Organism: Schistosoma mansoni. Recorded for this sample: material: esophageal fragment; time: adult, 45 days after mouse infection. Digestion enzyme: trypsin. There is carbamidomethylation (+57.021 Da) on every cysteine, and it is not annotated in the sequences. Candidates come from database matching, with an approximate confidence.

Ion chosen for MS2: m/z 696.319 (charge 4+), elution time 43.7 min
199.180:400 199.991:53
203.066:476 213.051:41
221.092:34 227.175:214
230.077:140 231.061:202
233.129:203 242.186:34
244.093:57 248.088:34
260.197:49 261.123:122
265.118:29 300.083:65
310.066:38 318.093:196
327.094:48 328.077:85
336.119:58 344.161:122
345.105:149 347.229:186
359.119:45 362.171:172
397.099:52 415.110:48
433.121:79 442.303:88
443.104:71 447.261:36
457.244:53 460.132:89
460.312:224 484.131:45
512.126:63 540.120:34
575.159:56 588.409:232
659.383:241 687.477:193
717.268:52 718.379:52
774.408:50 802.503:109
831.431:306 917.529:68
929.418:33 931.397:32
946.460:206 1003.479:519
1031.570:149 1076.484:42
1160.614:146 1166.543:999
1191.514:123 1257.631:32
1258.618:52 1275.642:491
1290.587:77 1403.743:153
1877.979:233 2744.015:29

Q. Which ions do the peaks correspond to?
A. 1275.642: y11+, 203.066: b2+, 1877.979: y16+, 588.409: y5+, 460.312: y4+, 318.093: b3+, 687.477: y6+, 347.229: y3+, 362.171: int. PYT, 1403.743: y12+, 345.105: int. DDN, 1031.570: y9+, 1160.614: y10+, 344.161: int. PYT-H2O, 802.503: y7+, 460.132: int. DDDN, 442.303: y4-H2O+, 433.121: b4+, 917.529: y8+, 300.083: b3-H2O+, 1258.618: y11-NH3+, 718.379: int. PYTIKD, 260.197: y2+, 415.110: b4-H2O+, 359.119: int. DDQ, 242.186: y2-H2O+, 1257.631: y11-H2O+

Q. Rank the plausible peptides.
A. SDDDNDDQPYTIKDENDDVKLSIK 99%

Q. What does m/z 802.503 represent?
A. m/z 802.503 = y7+; the last 7 residues (DVKLSIK), charge 1+.

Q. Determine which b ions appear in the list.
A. b2, b3 and b4.